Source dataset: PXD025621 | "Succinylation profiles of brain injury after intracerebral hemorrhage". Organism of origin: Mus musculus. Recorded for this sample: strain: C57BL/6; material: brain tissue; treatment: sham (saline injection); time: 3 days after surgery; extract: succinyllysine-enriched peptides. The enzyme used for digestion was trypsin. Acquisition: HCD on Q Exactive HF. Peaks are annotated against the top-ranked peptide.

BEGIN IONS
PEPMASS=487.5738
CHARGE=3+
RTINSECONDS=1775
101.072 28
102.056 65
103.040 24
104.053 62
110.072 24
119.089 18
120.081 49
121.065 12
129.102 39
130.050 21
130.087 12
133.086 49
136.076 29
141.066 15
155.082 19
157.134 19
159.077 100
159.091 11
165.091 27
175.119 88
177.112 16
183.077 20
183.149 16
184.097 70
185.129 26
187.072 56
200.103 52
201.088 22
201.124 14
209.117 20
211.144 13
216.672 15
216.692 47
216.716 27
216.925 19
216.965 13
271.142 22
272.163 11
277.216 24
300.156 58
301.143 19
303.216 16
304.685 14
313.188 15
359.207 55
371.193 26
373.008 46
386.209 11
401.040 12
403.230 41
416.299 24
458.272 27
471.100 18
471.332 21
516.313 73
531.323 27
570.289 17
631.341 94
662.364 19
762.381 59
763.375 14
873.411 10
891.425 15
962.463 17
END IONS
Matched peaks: 101.072 [immonium Q], 102.056 [immonium E], 104.053 [immonium M], 159.077 [a2], 175.119 [y1], 187.072 [b2], 271.142 [internal AQA], 272.163 [a3], 300.156 [b3], 313.188 [internal IAQ], 371.193 [b4], 403.230 [y2], 516.313 [y3], 570.289 [b6], 631.341 [y4], 762.381 [y5], 873.411 [y6-H2O], 891.425 [y6], 962.463 [y7]
Best candidate: DAIAQAEMDLK[Succinyl]R
Estimated probability: 99%
Calculated mass: 1459.6977 Da
Matched intensity: 44%
Protein: Calcium uniporter protein, mitochondrial (Mcu, Q3UMR5)
Residues: 321-332
Organism: Mus musculus
Neutral mass: 1459.700 Da